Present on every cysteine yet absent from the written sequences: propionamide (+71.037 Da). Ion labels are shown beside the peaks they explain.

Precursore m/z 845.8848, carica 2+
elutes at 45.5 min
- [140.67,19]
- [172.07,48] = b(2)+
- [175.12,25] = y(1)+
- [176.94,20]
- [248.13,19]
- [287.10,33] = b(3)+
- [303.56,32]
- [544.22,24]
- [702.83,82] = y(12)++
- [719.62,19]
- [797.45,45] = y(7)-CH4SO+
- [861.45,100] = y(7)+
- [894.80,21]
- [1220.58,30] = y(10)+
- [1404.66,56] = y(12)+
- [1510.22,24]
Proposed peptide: NGDPSTEEPM(ox)LSLER [highly likely, 90%]
PTMs: oxidation on M10
Chemical formula: C68H111N19O29S
Monoisotopic mass: 1689.7516 Da
Bonds covered: 5 of 14
Source protein: Small ribosomal subunit protein mS34 (MRPS34, P82929)
Residues: 181-195
Taxon: Bos taurus
Precursor neutral mass: 1689.755 Da

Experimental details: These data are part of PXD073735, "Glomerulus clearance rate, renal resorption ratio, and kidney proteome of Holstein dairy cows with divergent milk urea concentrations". The sample derives from Bos taurus. Experimental condition: strain: German Holstein; material: kidney cortex and medulla; medium: total mixed ration, 15% crude protein. The sample was digested using trypsin. Mass spectrometer: Q Exactive HF.